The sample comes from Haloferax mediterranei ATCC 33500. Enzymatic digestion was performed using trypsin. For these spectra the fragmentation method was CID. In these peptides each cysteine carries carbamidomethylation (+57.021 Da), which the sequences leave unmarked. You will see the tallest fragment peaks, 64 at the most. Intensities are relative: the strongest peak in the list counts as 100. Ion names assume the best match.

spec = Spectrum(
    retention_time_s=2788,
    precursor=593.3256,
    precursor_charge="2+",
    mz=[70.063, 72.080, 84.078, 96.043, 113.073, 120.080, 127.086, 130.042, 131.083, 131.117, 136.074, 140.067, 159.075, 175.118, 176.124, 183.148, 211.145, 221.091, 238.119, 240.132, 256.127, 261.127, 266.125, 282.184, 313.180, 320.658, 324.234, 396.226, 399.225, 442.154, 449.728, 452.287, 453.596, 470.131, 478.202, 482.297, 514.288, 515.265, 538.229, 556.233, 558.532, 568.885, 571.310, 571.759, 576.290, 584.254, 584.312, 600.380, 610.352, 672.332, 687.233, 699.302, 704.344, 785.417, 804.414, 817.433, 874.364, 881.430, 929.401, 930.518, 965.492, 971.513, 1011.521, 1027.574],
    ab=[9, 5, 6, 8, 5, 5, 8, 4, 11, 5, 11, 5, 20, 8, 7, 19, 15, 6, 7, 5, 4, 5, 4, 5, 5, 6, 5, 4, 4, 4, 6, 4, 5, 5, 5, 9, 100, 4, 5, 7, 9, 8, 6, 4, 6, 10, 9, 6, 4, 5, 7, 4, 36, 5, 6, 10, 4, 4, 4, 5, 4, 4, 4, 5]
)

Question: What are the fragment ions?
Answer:
- 175.118: y1 +R
- 576.290: y4 +CQI
- 704.344: y5 +Q
- 817.433: y6 +I
- 930.518: y7 +L
- 1027.574: y8 +P
- 514.288: y8^2+
- 159.075: b2 +GT
- 256.127: b3 +P
- 482.297: b5 +LI
- 610.352: b6 +Q
- 1011.521: b9 +CQI
- 238.119: b3-18
- 881.430: b8-17
- 131.083: a2
- 584.312: parent-18^2+
- 183.148: internal PL-28
- 211.145: internal PL
- 452.287: internal PLIQ
- 515.265: internal LIQC
- 70.063: immonium P

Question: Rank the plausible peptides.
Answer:
1. GTPLIQCQIR 0.99

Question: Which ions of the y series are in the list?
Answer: y1, y4, y5, y6, y7 and y8.

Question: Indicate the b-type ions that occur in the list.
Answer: b2, b3, b5, b6 and b9.

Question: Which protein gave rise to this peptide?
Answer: CBS domain-containing protein (cbs, I3R769), residues 316 to 325.

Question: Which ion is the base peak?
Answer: m/z 514.288 = y8^2+; the last 8 residues (PLIQCQIR), charge 2+.